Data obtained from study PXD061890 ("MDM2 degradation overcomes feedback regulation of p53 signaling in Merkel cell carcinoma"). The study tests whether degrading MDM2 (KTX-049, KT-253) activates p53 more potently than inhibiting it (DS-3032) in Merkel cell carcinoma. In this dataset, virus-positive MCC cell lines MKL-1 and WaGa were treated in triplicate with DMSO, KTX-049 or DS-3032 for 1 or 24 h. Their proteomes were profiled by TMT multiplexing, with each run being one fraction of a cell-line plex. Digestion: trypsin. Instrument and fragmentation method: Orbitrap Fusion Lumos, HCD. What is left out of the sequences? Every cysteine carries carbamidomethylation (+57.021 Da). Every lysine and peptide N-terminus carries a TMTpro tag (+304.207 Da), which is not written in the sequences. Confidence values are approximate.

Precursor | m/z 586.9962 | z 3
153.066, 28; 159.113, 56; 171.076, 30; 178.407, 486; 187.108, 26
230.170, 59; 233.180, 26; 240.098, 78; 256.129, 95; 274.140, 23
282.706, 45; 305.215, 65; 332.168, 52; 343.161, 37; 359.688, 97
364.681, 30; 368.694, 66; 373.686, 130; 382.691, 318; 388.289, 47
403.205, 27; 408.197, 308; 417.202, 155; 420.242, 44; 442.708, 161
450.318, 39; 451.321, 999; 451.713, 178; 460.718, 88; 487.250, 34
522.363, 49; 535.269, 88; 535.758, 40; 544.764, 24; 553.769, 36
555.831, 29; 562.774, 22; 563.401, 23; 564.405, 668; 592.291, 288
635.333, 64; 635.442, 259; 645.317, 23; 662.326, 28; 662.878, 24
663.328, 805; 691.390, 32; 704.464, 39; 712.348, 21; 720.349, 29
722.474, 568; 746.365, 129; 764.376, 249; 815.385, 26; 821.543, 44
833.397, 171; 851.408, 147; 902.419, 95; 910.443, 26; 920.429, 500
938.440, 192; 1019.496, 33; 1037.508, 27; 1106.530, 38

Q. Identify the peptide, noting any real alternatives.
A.
1. DDGATSSVSALK - 99%

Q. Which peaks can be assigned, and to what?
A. 159.113 (internal-SV-CO), 187.108 (internal-SV), 256.129 (internal-SSV-H2O), 274.140 (internal-SSV), 282.706 (y2^2+), 305.215 (whole tag), 420.242 (b1), 451.321 (y1), 535.269 (b2), 564.405 (y2), 592.291 (b3), 635.333 (a4), 635.442 (y3), 645.317 (b4-H2O), 663.328 (b4), 704.464 (y4-H2O), 722.474 (y4), 746.365 (b5-H2O), 764.376 (b5), 821.543 (y5), 833.397 (b6-H2O), 851.408 (b6), 910.443 (a7), 920.429 (b7-H2O), 938.440 (b7), 1019.496 (b8-H2O), 1037.508 (b8), 1106.530 (b9-H2O)

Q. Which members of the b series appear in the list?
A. b1, b2, b3, b4, b5, b6, b7 and b8.

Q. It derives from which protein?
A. DNA polymerase epsilon catalytic subunit A (POLE, Q07864), residues 22 to 33.

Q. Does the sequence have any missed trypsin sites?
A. No missed cleavages.